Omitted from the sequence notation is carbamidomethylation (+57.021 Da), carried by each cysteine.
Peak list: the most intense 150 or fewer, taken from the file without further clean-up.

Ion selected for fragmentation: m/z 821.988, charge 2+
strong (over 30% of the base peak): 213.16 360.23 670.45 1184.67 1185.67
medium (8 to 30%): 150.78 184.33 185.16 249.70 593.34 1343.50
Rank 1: IVFVPGCSIPLTIVK (prob. 85%) or something unlisted (prob. 15%)
Modifications: only the fixed ones; Molecular formula: C78H131N17O19S; Monoisotopic mass: 1641.9528 Da; Share of listed intensity explained: 81%; Backbone bonds with an ion: 4 of 14; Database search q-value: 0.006; Order not shown by the fragments: I1-V2, P5-I9, P10-K15
Peaks accounted for:
- y11, 1184.67
- b3, 360.23
- b2, 213.16
- y11 iso1, 1185.67
- y6, 670.45
- a2, 185.16

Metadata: The sample was digested using trypsin. Acquisition details: instrument Q Exactive, fragmentation HCD.